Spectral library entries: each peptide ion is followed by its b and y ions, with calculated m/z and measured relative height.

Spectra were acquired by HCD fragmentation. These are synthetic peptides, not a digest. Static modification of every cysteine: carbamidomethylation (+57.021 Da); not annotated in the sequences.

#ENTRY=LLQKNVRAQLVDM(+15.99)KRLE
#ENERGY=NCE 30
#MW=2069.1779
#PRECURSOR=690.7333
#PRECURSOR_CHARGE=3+
M/Z	intensity	label
148.060	6	y1
227.175	39	b2
346.692	8	y5^2
355.234	18	b3
404.205	4	y6^2
417.246	5	y3
426.774	4	b7^2
453.739	5	y7^2
462.293	2	b8^2
526.322	13	b9^2
545.341	6	y4
582.864	11	b10^2
597.372	5	b5
632.398	17	b11^2
687.880	11	y11^2
689.912	16	b12^2
692.376	21	y5
696.440	3	b6
737.414	13	y12^2
763.430	8	b13^2
794.435	60	y13^2
807.403	18	y6
827.477	15	b14^2
858.483	83	y14^2
906.471	12	y7
922.512	100	y15^2
979.054	10	y16^2
1019.555	4	y8

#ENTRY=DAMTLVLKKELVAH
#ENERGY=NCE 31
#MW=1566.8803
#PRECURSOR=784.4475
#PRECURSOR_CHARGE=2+
M/Z	intensity	label
156.077	100	y1
187.071	10	b2
227.114	53	y2
318.112	14	b3
326.182	10	y3
419.159	26	b4
439.266	5	y4
518.829	6	y9^2
532.244	17	b5
568.309	8	y5
575.371	8	y10^2
625.895	14	y11^2
631.312	19	b6
691.415	10	y12^2
696.404	20	y6
726.934	7	y13^2
744.396	5	b7
824.499	20	y7
937.583	27	y8
1000.586	5	b9
1036.651	25	y9
1129.629	7	b10
1149.735	12	y10
1242.713	7	b11
1250.783	7	y11
1341.781	14	b12
1412.818	14	b13

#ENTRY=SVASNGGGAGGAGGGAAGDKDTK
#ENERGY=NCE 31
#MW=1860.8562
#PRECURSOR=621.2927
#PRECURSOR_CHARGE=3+
M/Z	intensity	label
147.113	8	y1
187.108	99	b2
248.160	66	y2
258.145	33	b3
345.177	18	b4
363.187	5	y3
488.738	10	y11^2
491.282	11	y4
524.257	5	y12^2
552.768	9	y13^2
573.263	7	b7
581.278	40	y14^2
616.797	23	y15^2
645.308	30	y16^2
663.331	14	y6
673.818	48	y17^2
702.329	100	y18^2
734.368	16	y7
862.427	14	y9
919.448	6	y10
976.469	33	y11
1047.506	10	y12
1104.528	11	y13
1161.549	18	y14

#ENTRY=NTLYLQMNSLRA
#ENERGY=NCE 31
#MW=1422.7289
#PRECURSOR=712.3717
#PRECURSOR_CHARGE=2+
M/Z	intensity	label
216.098	79	b2
329.182	55	b3
492.245	15	b4
691.356	36	y6
819.414	76	y7
932.498	100	y8
1095.562	95	y9
1208.646	28	y10

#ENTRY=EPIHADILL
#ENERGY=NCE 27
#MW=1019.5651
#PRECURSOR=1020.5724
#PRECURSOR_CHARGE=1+
M/Z	intensity	label
477.246	18	b4
548.283	35	b5
663.310	31	b6
681.393	59	y6
776.394	100	b7
889.478	84	b8
891.530	11	y8

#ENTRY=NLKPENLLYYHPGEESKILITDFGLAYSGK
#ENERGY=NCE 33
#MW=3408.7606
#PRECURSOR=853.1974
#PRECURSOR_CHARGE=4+
M/Z	intensity	label
147.113	24	y1
204.134	18	y2
228.134	49	b2
263.137	10	y5^2
291.166	44	y3
356.229	13	b3
405.229	5	b7^2
454.230	77	y4
461.771	7	b8^2
525.267	44	y5
582.325	6	b5
624.331	7	y17^3
638.351	13	y6
643.339	7	y18^3
693.364	18	b11^2
695.372	36	y7
696.367	34	b6
709.369	15	b18^3
809.452	17	b7
842.441	54	y8
899.444	14	b15^2
935.993	18	y17^2
942.960	36	b16^2
957.468	43	y9
1007.007	18	b17^2
1013.031	29	y19^2
1058.515	100	y10
1061.552	10	y28^3
1081.560	16	y20^2
1085.599	11	b9
1171.599	61	y11
1244.623	13	y22^2
1248.662	20	b10
1284.671	37	b22^2
1284.683	37	y12
1386.716	11	b24^2

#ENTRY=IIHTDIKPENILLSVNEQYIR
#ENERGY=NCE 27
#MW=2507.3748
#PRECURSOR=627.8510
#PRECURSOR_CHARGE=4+
M/Z	intensity	label
175.119	23	y1
226.137	2	y3^2
227.175	6	b2
288.203	20	y2
290.166	3	y4^2
354.687	3	y5^2
364.234	12	b3
411.709	16	y6^2
425.575	2	b11^3
451.266	64	y3
461.243	7	y7^2
463.270	4	b12^3
465.282	4	b4
500.964	1	b13^3
504.759	2	y8^2
524.295	11	b9^2
529.975	9	b14^3
561.301	3	y9^2
579.325	61	y4
580.309	29	b5
581.317	29	b10^2
637.859	82	b11^2
644.026	6	b17^3
693.393	22	b6
694.401	85	b12^2
708.367	53	y5
741.067	1	b19^3
750.943	47	b13^2
794.459	52	b14^2
821.488	7	b7
822.410	100	y6
843.993	5	b15^2
901.015	8	b16^2
908.502	1	y15^2
921.479	9	y7
965.536	4	b17^2
1008.511	17	y8
1029.565	3	b18^2
1121.595	5	y9
1161.626	2	b10
1274.710	3	b11

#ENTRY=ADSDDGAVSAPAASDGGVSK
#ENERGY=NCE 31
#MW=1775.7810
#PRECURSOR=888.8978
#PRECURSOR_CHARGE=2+
M/Z	intensity	label
147.113	2	y1
187.071	6	b2
234.145	7	y2
274.103	4	b3
389.130	7	b4
390.235	6	y4
444.725	4	y10^2
447.256	35	y5
504.157	5	b5
561.179	14	b6
562.283	18	y6
632.216	24	b7
649.315	19	y7
720.352	13	y8
731.284	8	b8
791.389	5	y9
888.442	100	y10
959.479	23	y11
1046.511	63	y12
1145.580	28	y13
1216.617	4	y14
1273.638	6	y15